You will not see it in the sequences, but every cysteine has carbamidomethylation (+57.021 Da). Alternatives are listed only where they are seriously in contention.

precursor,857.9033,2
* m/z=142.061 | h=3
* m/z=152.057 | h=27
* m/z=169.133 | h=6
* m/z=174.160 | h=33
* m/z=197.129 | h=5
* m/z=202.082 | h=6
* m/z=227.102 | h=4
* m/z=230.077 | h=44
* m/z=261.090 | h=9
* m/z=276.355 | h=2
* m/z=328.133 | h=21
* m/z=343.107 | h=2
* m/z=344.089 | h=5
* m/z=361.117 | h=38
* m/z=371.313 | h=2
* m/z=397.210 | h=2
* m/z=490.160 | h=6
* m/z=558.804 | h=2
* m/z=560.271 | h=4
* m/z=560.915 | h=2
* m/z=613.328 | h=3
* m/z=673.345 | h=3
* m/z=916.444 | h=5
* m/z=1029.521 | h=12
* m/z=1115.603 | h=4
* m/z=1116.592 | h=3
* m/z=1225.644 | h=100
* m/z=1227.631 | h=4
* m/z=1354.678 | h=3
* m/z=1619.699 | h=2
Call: NDMEPVLENLYSYK
Match confidence: 0.99
Chemical formula: C76H115N17O26S | Monoisotopic mass: 1713.7920 Da | Error: +0.0 ppm | Protein match: Sorting nexin lst-4 (lst-4, Q8I4E2) | Measured neutral mass: 1713.792 Da | Order taken from the database: N1-D2, P5-V6, E8-N9, S12-K14
Annotation: 169.133 (PV-28 internal), 197.129 (PV internal), 202.082 (a2), 227.102 (EP internal), 230.077 (b2), 261.090 (ME internal), 343.107 (b3-18), 344.089 (b3-17), 361.117 (b3), 397.210 (y3), 490.160 (b4), 560.271 (y4), 613.328 (y10^2), 673.345 (y5), 916.444 (y7), 1029.521 (y8), 1225.644 (y10), 1354.678 (y11)

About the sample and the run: The biological material was derived from Caenorhabditis elegans. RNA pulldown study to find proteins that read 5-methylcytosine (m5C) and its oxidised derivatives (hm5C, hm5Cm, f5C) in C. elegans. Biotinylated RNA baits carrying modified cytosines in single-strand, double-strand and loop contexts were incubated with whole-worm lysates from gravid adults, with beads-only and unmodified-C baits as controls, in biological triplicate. Sample conditions: material: whole worm lysate, RNA bait pulldown; time: gravid adult; medium: NGM plates with E. coli HB101. Enzyme: trypsin. Recorded on Q Exactive. Charge deconvolution was applied to those fragments whose charge was readable.